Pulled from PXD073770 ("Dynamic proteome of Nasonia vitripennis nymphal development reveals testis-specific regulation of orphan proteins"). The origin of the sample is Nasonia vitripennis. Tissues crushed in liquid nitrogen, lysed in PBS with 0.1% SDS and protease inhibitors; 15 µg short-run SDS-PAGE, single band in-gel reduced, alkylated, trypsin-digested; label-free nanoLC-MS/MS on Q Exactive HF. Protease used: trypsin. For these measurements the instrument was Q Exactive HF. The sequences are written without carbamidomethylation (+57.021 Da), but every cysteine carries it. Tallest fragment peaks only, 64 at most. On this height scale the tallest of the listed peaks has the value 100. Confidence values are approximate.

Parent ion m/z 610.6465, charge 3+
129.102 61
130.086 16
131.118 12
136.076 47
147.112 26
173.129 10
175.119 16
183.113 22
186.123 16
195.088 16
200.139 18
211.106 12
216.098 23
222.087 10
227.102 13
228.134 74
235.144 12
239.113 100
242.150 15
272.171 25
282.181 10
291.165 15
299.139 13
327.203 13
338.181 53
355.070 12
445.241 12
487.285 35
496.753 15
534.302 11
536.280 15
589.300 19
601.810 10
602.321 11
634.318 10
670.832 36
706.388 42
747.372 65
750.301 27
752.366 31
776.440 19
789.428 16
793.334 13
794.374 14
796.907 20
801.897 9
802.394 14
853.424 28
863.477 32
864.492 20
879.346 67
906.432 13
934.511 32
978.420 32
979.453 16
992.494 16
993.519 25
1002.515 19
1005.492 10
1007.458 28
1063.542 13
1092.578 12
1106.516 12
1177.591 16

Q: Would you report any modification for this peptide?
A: No.

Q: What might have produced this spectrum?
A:
#1 INVYYNEASGGKYVPR | 0.99

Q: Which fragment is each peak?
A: 136.076 = imm(Y); 175.119 = y1; 186.123 = y3^2; 200.139 = a2; 211.106 = b2-17; 216.098 = internal ASG; 228.134 = b2; 272.171 = y2; 327.203 = b3; 534.302 = y4; 589.300 = y11^2; 670.832 = y12^2; 752.366 = y13^2; 776.440 = y7; 801.897 = y14^2; 802.394 = y14^2 iso1; 863.477 = y8; 934.511 = y9; 1063.542 = y10; 1177.591 = y11

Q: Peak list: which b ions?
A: b2 and b3.

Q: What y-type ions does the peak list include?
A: y1, y2, y3, y4, y7, y8, y9, y10, y11, y12, y13 and y14.

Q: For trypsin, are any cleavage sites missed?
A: The number of missed sites is 1: after K12.

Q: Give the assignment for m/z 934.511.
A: The identity of the m/z 934.511 peak is y9: the last 9 residues (ASGGKYVPR), charge 1+.